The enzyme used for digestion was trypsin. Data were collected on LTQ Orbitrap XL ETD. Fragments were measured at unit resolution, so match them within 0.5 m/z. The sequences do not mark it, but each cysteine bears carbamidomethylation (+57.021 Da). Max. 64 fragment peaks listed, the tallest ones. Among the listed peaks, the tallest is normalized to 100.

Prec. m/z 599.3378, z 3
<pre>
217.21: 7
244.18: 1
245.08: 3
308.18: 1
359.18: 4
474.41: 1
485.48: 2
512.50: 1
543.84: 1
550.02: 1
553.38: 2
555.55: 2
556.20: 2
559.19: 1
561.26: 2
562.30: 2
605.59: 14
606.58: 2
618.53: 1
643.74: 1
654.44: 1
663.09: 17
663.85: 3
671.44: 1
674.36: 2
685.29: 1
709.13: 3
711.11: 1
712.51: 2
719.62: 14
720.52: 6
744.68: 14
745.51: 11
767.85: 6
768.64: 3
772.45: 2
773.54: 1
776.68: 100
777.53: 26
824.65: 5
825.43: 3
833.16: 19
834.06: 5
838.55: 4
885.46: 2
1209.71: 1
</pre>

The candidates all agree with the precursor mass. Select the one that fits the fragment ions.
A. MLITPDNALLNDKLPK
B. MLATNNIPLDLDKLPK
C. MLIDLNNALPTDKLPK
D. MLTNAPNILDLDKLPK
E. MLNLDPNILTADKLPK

MLNLDPNILTADKLPK, option E. b and y ion matches: 10 for A, 7 for B, 10 for C, 7 for D and 15 for E.

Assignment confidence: 0.99
Fragment assignments: 217.21 -> a2 | 245.08 -> b2 | 359.18 -> b3 | 605.59 -> y11^2 | 663.09 -> y12^2 | 719.62 -> y13^2 | 772.45 -> y7 | 773.54 -> y7 iso1 | 776.68 -> y14^2 | 833.16 -> y15^2 | 1209.71 -> y11